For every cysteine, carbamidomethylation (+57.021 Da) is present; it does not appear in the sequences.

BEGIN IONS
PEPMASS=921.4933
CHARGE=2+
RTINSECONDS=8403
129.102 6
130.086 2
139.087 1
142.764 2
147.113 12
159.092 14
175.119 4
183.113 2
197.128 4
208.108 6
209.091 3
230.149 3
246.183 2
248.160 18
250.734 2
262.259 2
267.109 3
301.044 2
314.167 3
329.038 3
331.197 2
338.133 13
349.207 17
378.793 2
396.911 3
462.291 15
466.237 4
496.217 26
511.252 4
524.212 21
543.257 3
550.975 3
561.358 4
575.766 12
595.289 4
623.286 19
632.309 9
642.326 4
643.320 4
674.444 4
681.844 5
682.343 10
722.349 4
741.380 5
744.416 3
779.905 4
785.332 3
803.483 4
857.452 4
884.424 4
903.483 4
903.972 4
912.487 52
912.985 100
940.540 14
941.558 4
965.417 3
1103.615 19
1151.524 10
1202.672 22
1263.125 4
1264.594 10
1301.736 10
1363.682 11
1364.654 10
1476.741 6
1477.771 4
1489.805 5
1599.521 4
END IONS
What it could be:
1. QPEWVVYHELVLTTK | 0.99
Monoisotopic mass: 1840.9723 Da
Error: -0.2 ppm
Share of listed intensity explained: 78%
Bonds covered: 13 of 14
Observed mass: 1840.972 Da
Order not fixed by the main ion series: P2-E3
Ions assigned:
mz,ion
129.102,y_1-H2O+
130.086,y_1-NH3+
147.113,y_1+
159.092,immonium W
208.108,b_2-H2O+
209.091,b_2-NH3+
230.149,y_2-H2O+
248.160,y_2+
267.109,HE internal
331.197,y_3-H2O+
338.133,b_3-NH3+
349.207,y_3+
462.291,y_4+
511.252,b_8-H2O++
524.212,b_4-NH3+
543.257,YHEL internal
561.358,y_5+
575.766,b_9-H2O++
623.286,b_5-NH3+
632.309,b_10-H2O++
674.444,y_6+
681.844,b_11-H2O++
682.343,b_11-NH3++
722.349,b_6-NH3+
744.416,y_12++
803.483,y_7+
857.452,y_14++
884.424,b_7-H2O+
912.487,precursor-H2O++
912.985,precursor-NH3++
940.540,y_8+
1103.615,y_9+
1151.524,b_9-NH3+
1202.672,y_10+
1264.594,b_10-NH3+
1301.736,y_11+
1363.682,b_11-NH3+
1476.741,b_12-NH3+

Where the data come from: Derived from Homo sapiens. Sample details: strain: K562; treatment: none (nuclear proteome); extract: nuclear extract, FASP digest; method: label-free, SAX fractionation; fraction: SAX pH 5. The proteins were cleaved with trypsin. Precursor fragmentation: HCD.